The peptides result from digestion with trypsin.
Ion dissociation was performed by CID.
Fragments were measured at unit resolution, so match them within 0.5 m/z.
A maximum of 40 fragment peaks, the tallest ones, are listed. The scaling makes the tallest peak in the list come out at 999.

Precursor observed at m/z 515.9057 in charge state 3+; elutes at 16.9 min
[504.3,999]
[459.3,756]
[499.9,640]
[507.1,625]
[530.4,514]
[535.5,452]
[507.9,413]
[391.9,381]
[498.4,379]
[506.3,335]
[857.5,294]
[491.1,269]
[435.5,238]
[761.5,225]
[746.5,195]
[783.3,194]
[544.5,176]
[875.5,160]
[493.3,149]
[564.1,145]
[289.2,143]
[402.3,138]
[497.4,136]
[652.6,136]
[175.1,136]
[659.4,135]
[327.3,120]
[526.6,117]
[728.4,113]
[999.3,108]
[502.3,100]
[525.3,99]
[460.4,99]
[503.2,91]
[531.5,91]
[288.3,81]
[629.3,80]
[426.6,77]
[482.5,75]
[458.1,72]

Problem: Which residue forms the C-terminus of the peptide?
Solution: Arginine, R.

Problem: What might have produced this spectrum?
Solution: QNYHQESEAGINR
Probability: 99%

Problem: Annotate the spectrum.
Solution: 175.1 is y1; 289.2 is y2; 391.9 is b6-18^2; 402.3 is y3; 435.5 is y11^3 or b7-18^2; 459.3 is y4; 460.4 is y4+i; 493.3 is y9-18^2; 499.9 is b8-18^2; 502.3 is y9^2; 525.3 is b4-18; 530.4 is y5; 531.5 is y5+i; 535.5 is b9-18^2; 544.5 is b9^2; 629.3 is b11^2; 652.6 is y11^2; 659.4 is y6; 728.4 is y7-18; 746.5 is y7; 857.5 is y8-18; 875.5 is y8

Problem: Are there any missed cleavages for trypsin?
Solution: None.

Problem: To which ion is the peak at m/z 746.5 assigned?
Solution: m/z: 746.5 | Ion: y7 | Description: the last 7 residues (SEAGINR), charge 1+

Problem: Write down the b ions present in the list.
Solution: b9 and b11.